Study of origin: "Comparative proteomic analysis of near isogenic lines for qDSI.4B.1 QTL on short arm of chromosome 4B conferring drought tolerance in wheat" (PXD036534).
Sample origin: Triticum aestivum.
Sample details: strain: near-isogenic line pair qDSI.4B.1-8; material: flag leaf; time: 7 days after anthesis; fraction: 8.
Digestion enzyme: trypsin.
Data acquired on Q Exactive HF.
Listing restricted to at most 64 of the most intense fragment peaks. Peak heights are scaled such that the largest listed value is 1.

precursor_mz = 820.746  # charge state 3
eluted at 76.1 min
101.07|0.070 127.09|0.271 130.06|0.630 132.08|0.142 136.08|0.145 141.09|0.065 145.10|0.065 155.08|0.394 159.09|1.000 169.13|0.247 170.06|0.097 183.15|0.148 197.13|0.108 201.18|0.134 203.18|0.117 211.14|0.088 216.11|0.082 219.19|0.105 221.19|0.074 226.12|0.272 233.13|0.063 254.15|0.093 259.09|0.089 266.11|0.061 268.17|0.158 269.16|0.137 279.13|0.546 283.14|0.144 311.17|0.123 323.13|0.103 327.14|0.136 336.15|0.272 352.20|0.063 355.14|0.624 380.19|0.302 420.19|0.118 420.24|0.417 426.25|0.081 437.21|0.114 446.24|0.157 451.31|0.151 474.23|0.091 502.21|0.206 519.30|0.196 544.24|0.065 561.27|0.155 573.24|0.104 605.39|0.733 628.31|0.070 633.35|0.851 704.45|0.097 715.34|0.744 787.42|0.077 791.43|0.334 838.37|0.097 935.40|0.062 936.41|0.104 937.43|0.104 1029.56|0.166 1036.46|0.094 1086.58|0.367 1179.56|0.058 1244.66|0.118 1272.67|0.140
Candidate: [+304.2054]-DVNWPLGWPVGGYPGPQGPY (prob. 99%)
Modifications: an iTRAQ 8-plex tag on the N-terminus
Molecular formula: C111[13C]7H162N27[15N]O30
Calculated monoisotopic mass: 2459.2217 Da
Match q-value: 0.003
Ions assigned:
101.07 imm. Q
136.08 imm. Y
159.09 imm. W
254.15 int(PVG)
268.17 int(PLG)
279.13 y(2)
283.14 int(GPQ)
311.17 int(PVGG)
336.15 y(3)
380.19 int(PGPQ)
420.24 b(1)
437.21 int(PGPQG)
474.23 int(PVGGY)
519.30 b(2)
544.24 y(5)-NH3
561.27 y(5)
633.35 b(3)
715.34 y(7)
1029.56 b(6)
1086.58 b(7)
1244.66 a(8)
1272.67 b(8)